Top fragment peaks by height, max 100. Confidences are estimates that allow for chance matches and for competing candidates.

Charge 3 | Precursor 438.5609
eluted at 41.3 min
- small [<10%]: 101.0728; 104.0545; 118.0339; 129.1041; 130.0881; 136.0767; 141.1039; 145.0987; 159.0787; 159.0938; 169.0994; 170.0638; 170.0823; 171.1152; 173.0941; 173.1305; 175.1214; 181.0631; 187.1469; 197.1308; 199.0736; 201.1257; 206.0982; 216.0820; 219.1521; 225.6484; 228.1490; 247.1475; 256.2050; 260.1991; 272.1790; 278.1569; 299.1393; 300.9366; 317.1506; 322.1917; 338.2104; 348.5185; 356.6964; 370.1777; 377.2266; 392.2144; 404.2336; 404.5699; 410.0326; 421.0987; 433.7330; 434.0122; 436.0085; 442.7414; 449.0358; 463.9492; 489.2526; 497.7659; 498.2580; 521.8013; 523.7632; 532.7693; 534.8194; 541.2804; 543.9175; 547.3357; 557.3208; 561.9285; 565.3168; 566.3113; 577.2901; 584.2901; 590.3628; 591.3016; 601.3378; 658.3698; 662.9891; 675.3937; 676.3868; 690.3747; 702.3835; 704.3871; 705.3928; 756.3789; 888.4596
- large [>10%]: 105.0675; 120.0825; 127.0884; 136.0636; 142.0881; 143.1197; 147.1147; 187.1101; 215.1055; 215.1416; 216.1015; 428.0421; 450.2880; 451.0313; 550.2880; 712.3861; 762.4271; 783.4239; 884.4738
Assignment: DVSQTAFDFRK
Match confidence: secure, 99%
Modified residues: none | Calculated monoisotopic mass: 1312.6412 Da | Matched intensity: 39% | Bonds covered: 7 of 10 | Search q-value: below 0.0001 | Protein's organism: Leuconostoc gelidum | Order not fixed by the main ion series: D1-V2, S3-Q4, F9-R10
Fragment annotation: 147.1147 (y1) | 450.2880 (y3) | 225.6484 (y3 2+) | 565.3168 (y4) | 712.3861 (y5) | 356.6964 (y5 2+) | 783.4239 (y6) | 392.2144 (y6 2+) | 884.4738 (y7) | 442.7414 (y7 2+) | 550.2880 (y9 2+) | 215.1055 (b2) | 129.1041 (y1-H2O) | 130.0881 (y1-NH3) | 433.7330 (y7-H2O 2+) | 497.7659 (y8-H2O 2+) | 498.2580 (y8-NH3 2+) | 541.2804 (y9-H2O 2+) | 187.1101 (a2) | 299.1393 (int. SQT-H2O) | 317.1506 (int. SQT) | 101.0728 (imm Q) | 120.0825 (imm F)

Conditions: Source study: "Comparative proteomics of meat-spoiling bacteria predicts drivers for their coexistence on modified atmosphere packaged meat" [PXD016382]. The proteins underwent trypsin digestion. Instrument = Q Exactive HF-X; fragmentation = HCD.